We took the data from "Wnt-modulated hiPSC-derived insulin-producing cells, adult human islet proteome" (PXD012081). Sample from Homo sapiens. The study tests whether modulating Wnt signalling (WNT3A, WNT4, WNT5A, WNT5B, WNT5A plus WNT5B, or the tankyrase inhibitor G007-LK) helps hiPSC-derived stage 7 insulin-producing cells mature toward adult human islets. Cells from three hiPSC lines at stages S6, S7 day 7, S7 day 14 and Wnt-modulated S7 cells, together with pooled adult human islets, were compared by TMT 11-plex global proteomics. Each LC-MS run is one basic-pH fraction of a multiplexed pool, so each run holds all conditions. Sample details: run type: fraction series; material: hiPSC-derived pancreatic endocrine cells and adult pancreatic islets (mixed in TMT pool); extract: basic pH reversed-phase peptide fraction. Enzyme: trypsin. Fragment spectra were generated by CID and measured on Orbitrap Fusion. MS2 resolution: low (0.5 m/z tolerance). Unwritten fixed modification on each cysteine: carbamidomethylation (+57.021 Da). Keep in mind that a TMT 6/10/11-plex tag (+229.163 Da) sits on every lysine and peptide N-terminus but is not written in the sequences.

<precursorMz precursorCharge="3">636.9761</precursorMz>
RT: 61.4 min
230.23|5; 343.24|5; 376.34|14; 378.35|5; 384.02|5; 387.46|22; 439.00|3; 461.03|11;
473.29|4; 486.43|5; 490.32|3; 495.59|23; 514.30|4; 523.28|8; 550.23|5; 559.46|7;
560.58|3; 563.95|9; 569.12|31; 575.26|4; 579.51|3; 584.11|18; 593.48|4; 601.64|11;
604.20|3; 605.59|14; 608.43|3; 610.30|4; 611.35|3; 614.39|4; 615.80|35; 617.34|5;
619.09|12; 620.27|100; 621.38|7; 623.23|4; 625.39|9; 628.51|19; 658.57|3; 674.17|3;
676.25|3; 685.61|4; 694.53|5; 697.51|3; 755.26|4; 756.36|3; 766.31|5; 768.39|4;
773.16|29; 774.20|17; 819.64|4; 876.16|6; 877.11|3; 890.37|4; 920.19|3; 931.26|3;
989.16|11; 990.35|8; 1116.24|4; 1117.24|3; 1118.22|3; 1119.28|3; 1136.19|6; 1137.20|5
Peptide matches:
* NSSQDDLFPTSDTPR - 0.90
Theoretical neutral mass: 1907.9064 Da | Neutral mass: 1907.906 Da
Fragment annotation: 387.46 (y7^2), 461.03 (y8^2), 495.59 (b7^2), 569.12 (b8^2), 676.25 (y6), 773.16 (y7), 774.20 (y7+i), 876.16 (b6), 877.11 (b6+i), 920.19 (y8), 989.16 (b7), 990.35 (b7+i), 1136.19 (b8), 1137.20 (b8+i)